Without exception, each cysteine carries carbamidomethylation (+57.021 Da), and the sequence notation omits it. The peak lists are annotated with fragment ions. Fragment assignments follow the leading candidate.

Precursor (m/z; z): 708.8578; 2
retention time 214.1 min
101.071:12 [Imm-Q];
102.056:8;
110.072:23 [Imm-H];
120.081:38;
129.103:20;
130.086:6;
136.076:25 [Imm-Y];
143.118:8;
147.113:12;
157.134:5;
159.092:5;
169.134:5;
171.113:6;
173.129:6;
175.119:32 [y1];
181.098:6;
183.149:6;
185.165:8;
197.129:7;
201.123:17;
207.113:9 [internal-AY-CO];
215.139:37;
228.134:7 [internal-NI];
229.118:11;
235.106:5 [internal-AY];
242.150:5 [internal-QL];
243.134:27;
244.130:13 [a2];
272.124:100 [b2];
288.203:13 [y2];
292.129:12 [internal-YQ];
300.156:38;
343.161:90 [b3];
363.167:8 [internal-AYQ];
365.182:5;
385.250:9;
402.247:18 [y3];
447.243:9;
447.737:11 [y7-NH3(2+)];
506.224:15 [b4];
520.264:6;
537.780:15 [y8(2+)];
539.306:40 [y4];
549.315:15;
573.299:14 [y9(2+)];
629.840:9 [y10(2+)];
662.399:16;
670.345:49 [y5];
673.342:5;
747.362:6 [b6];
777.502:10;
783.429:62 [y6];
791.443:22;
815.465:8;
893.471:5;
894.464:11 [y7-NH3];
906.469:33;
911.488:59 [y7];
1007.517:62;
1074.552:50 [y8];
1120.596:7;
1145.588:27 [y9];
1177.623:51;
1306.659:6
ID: [Carbamyl]-DIAYQLMHNIR
Assignment confidence: 99%
Mods: carbamylation on the N-terminus | Elemental formula: C61H97N19O18S | Mass error: +2.2 ppm | Bonds covered: 10 of 10 | Protein: Alkaline phosphatase, tissue-nonspecific isozyme (ALPL, P05186) | Location: 203-213 | Species: Homo sapiens | Neutral mass: 1415.701 Da | Residues whose order the peaks leave open: none

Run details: The sample was sourced from Homo sapiens. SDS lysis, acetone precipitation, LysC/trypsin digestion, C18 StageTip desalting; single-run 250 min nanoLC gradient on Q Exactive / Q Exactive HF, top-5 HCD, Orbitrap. Enzyme: trypsin. Peptide fragmentation: HCD.